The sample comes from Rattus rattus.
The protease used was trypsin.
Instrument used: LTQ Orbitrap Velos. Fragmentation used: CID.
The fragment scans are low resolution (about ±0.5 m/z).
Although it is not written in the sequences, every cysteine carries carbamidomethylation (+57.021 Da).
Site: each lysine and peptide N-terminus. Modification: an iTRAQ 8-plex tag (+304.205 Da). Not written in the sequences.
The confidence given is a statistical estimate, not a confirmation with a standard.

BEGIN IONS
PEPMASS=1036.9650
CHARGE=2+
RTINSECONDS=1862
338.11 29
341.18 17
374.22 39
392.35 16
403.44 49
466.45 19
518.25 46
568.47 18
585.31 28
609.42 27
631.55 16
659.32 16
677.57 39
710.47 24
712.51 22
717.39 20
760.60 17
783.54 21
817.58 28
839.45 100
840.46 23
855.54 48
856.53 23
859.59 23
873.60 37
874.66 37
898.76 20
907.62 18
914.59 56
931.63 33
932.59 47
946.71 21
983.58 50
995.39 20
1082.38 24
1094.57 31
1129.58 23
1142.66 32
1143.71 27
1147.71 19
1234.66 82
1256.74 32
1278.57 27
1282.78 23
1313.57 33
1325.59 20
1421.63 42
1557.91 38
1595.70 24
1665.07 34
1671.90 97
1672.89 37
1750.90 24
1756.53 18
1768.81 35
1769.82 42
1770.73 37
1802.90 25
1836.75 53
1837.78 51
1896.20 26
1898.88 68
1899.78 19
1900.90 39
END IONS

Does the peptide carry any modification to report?
No, there is none to report.

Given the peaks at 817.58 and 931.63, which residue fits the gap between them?
The gap comes to 114.05. The residue that fits is asparagine (N), residue mass 114.04.

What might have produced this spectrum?
SCTGESSENGLEDIDR
Est. probability: 90%

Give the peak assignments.
403.44 [y3] | 518.25 [y4] | 760.60 [y6] | 817.58 [y7] | 931.63 [y8] | 466.45 [y8++] | 1147.71 [y10] | 1234.66 [y11] | 392.35 [b1] | 710.47 [b4] | 839.45 [b5] | 1142.66 [b8] | 1313.57 [b10] | 1898.88 [b15] | 1129.58 [y10-H2O] | 995.39 [b7-H2O] | 840.46 [b5 isotope] | 1143.71 [b8 isotope] | 1899.78 [b15 isotope]

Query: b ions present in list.
b1, b4, b5, b8, b10 and b15.

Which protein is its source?
Ribosome quality control complex subunit TCF25 (Tcf25, A0A8I6ASZ5, Rattus norvegicus), residues 138 to 153 (shared; other genes: 1).

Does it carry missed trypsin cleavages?
None present.